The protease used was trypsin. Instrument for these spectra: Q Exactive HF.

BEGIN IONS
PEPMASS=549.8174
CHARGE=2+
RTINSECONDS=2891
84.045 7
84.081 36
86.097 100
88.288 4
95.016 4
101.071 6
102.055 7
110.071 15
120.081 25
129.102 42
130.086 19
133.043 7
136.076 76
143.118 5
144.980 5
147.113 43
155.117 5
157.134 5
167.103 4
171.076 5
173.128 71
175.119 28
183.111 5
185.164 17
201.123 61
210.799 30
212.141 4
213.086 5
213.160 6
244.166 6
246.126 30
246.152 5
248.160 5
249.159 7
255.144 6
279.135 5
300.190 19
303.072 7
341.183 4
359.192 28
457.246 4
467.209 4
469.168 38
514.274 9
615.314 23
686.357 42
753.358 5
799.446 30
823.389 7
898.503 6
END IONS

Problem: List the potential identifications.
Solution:
1. TVVIATGANPR - very high

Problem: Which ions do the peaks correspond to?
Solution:
175.119  y1
457.246  y4
514.274  y5
615.314  y6
686.357  y7
799.446  y8
898.503  y9
201.123  b2
300.190  b3
255.144  y2-NH3
183.111  b2-H2O
173.128  a2
185.164  internal VI-CO
213.160  internal VI
86.097  immonium L/I

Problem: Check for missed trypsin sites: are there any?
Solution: None were missed.

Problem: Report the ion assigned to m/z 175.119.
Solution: The peak at m/z 175.119 belongs to y1, i.e. the last residue (R), charge 1+.